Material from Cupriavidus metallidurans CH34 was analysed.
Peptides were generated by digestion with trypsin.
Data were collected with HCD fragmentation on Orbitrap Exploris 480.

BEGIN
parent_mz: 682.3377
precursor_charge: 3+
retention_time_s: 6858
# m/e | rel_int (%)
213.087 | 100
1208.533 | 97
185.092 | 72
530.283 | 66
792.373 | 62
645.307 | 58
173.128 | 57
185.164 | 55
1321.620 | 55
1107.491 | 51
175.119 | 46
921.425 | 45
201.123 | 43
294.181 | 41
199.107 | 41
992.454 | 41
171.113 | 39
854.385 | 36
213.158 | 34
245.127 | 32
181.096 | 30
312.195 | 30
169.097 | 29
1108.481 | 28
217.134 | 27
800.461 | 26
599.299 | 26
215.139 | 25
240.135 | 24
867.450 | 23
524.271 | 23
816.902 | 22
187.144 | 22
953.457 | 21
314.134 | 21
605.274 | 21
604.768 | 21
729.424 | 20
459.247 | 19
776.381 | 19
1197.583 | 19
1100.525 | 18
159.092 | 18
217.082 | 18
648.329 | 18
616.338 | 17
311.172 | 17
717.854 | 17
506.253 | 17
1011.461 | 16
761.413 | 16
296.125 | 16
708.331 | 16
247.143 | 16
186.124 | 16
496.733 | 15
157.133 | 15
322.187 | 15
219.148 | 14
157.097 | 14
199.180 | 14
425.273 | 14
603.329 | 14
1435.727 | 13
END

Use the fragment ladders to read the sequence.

For the precursor at m/z 682.3377 in charge state 3+, the neutral mass is 2043.991 Da.

y fragments, read from the C-terminus, starting with one water and one proton (19.018):
y1 175.119: +156.101 = R
y2 322.187: +147.068 = F
y3 459.247: +137.060 = H
y4 530.283: +71.036 = A
y5 645.307: +115.024 = D
y6 792.373: +147.066 = F
y7 921.425: +129.052 = E
y8 992.454: +71.029 = A
y9 1107.491: +115.037 = D
y10 1208.533: +101.042 = T
y11 1321.620: +113.087 = L/I
From the end of the y ladder to the whole peptide (MH+): 723.38 = residues not identified by this step

These singly charged ions give only part of the sequence: <gap 723.38>LTDAEFDAHFR. L is written for L/I.

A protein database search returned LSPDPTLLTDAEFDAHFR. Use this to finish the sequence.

723.38: LSPDPTL, 723.380 by calculation
The whole peptide comes to 2043.990 Da, against 2043.991 measured.

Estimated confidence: 0.99
Annotated peaks:
mz,ion
173.128,a2
175.119,y1
201.123,b2
296.125,int DPT-H2O
314.134,int DPT
322.187,y2
425.273,int PTLL
459.247,y3
496.733,y8++
524.271,int PDPTL
530.283,y4
604.768,y10++
605.274,y10++ 13C
645.307,y5
717.854,y12++
792.373,y6
816.902,y14++
921.425,y7
992.454,y8
1107.491,y9
1208.533,y10
1321.620,y11